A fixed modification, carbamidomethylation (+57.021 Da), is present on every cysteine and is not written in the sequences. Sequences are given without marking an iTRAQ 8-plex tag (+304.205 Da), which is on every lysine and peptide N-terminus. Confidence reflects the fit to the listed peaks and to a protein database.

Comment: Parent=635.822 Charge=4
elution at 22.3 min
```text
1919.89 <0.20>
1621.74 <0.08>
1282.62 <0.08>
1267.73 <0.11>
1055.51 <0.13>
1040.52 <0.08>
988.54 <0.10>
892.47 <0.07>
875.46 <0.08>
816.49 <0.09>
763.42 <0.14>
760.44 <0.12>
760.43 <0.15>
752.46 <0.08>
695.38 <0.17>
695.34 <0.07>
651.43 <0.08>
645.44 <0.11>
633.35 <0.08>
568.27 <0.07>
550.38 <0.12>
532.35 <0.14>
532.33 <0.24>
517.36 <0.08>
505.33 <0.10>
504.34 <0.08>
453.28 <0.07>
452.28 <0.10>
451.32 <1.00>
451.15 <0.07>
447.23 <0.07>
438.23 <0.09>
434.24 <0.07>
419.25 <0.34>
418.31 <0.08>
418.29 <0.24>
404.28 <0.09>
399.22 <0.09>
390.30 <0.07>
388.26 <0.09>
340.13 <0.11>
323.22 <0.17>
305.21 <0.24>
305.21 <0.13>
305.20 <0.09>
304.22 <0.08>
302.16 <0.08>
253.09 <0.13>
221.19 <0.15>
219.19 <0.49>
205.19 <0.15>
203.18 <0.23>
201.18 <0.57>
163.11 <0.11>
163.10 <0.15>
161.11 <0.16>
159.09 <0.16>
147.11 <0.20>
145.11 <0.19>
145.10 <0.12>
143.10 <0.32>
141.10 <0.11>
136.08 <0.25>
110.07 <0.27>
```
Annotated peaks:
y1 +K: 451.32
y2 +V: 550.38
b1 +F: 452.28
b3 +QD: 695.38
b14: 1919.89
imm. H: 110.07
cleaved tag: 305.21
Assignment: FQDSEELQSHDLADAVK - 0.65; else something else - 0.35
Neutral mass: 2539.259 Da

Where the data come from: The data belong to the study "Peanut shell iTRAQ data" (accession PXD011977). The sample was prepared from Arachis hypogaea. Proteins were proteolysed with trypsin. The spectra were recorded on TripleTOF 5600.